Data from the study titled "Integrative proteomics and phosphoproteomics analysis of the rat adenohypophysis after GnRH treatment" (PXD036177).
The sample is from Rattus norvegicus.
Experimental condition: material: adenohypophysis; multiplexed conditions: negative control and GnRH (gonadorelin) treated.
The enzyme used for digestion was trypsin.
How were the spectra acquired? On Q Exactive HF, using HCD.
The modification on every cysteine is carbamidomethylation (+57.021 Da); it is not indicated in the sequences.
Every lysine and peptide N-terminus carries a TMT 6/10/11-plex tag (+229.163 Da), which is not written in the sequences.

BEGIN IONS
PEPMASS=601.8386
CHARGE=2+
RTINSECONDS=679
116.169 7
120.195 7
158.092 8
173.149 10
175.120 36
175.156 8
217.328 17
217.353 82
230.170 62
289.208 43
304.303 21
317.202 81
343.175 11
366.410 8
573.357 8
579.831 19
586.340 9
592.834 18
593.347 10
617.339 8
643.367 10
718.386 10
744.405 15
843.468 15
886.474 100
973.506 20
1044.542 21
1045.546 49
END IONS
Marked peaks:
- 886.474: y9
- 317.202: b1
- 230.170: cleaved tag
- 289.208: a1
- 175.120: y1
- 592.834: p-H2O++
- 744.405: b6
- 843.468: b7
- 343.175: y3-NH3
- 643.367: b5
- 718.386: y7
- 586.340: b4
- 617.339: y6
- 158.092: y1-NH3
Best match: SPATGTVQGR
Assignment confidence: near certain, 99%
PTMs: only the fixed ones | Mass error: +0.7 ppm | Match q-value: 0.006 | Protein match: Cartilage intermediate layer protein (Cilp, A0ABK0LIQ2) | Species: Rattus norvegicus | Order not shown by the fragments: P2-A3, Q8-G9